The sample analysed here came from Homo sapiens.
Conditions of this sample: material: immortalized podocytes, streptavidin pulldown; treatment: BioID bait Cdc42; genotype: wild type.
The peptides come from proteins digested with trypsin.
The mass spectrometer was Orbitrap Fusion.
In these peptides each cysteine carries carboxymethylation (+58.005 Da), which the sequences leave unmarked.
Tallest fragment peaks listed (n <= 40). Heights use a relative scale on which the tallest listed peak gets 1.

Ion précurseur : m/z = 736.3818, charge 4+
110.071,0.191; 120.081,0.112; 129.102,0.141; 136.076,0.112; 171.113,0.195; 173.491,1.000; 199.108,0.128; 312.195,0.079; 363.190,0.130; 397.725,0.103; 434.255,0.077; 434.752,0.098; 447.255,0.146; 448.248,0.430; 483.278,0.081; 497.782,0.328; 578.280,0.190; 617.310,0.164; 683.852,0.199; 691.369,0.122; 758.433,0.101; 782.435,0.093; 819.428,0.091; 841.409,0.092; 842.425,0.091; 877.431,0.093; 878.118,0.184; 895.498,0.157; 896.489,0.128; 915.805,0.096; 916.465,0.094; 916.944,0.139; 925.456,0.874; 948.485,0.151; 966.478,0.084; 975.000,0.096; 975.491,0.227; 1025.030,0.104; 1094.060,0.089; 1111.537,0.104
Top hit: TPIIWFHVVPAANKEQYEQLSQSEK
Confidence in the match: 99%
Next best: n/a
Modifications: none
Formula: C135H204N34O40
Theoretical neutral mass: 2941.4974 Da
Precursor mass error: +0.2 ppm
Intensity explained: 62%
Bond coverage: 13 of 24
Taxon: Homo sapiens
Neutral mass: 2941.498 Da
Residues whose order the peaks leave open: T1-P2, I4-F6, P10-A11, A12-Q16, S21-Q22, S23-K25
Peaks accounted for: 110.071 (imm. H), 120.081 (imm. F), 129.102 (y1-H2O), 136.076 (imm. Y), 171.113 (a2), 199.108 (b2), 312.195 (b3), 363.190 (y3), 448.248 (b7^2), 483.278 (internal-FHVV), 497.782 (b8^2), 578.280 (y5), 617.310 (y16^3), 691.369 (y6), 758.433 (b6), 819.428 (y7), 841.409 (y14^2), 895.498 (b7), 916.465 (y16-H2O^2), 916.944 (y16-NH3^2), 925.456 (y16^2), 948.485 (y8), 966.478 (y17-NH3^2), 975.000 (y17^2), 1111.537 (y9)